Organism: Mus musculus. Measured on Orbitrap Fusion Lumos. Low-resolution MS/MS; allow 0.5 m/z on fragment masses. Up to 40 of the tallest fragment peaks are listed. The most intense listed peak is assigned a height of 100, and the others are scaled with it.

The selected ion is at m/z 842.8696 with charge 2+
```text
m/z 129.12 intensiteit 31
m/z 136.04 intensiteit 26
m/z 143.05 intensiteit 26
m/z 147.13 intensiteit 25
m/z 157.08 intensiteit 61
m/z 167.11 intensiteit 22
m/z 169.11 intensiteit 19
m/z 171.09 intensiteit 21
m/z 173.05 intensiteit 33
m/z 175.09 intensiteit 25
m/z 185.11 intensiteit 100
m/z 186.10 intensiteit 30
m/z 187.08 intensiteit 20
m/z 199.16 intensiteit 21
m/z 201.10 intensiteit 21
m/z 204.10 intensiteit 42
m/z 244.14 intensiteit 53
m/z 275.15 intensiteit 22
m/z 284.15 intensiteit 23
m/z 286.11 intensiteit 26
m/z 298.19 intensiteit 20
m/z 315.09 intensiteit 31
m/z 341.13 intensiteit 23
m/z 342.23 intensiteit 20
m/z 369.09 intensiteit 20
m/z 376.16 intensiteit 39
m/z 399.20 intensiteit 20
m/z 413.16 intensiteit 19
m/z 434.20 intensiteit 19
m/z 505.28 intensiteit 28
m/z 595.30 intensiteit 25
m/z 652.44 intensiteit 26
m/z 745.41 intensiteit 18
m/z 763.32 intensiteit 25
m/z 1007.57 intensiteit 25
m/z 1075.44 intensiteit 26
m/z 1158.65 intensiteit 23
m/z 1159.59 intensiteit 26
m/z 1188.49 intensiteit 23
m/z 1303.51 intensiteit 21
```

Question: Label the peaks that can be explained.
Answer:
y1+: 147.13
y2+: 204.10
y3+: 275.15
y4+: 376.16
y5+: 505.28
y7+: 763.32
b2+: 185.11
b3+: 284.15
b4+: 399.20
y1-H2O+: 129.12
y10-H3PO4+: 1075.44
y11-H3PO4+: 1188.49
y12-H3PO4+: 1303.51
y12-H3PO4++: 652.44
b2-H2O+: 167.11
a2+: 157.08

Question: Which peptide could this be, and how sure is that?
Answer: IAVDLS(ph)DQEEETAGK
Confidence: 99%
Not ruled out: none close